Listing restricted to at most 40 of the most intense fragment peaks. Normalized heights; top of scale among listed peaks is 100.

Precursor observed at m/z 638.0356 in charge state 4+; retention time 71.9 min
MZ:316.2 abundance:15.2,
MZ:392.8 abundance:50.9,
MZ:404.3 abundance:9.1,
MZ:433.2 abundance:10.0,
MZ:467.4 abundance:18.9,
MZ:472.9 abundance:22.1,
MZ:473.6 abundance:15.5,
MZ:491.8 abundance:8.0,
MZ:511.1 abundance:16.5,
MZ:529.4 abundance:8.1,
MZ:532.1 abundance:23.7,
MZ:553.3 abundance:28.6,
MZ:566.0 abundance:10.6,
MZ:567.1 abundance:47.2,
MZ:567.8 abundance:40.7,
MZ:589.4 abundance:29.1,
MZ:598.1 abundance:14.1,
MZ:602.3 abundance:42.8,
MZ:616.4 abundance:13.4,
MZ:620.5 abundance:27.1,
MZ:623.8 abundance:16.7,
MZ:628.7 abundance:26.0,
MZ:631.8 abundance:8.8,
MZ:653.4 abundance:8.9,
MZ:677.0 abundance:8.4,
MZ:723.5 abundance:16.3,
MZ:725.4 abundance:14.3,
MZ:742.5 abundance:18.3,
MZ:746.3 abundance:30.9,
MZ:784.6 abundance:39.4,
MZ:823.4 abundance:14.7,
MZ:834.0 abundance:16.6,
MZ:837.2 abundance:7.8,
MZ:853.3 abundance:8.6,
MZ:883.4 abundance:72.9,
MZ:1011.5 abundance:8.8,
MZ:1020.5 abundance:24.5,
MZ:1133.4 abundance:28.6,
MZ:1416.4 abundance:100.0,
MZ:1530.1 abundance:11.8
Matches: {"C[+57.0215]RN[-17.0265]PAYC[+57.0215]DIPC[+57.0215]YLVPASPC[+57.0215]PR": "long shot, 35%"}
Peak assignments:
- 392.8: y(7)++
- 511.1: b(4)+
- 529.4: y(4)+
- 567.1: b(9)++
- 598.1: y(5)-H2O+
- 784.6: y(7)+
- 823.4: y(14)++
- 834.0: b(13)++
- 883.4: y(8)+
- 1133.4: b(9)+
- 1416.4: y(12)+

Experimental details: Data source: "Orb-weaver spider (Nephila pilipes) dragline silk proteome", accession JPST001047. Sampled organism(s): Nephila pilipes. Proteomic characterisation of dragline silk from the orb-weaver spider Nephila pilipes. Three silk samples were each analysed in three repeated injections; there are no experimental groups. Experimental condition: material: dragline silk. Protein digestion was performed with trypsin. Instrument = LTQ Orbitrap. Fragment tolerance: 0.5 m/z.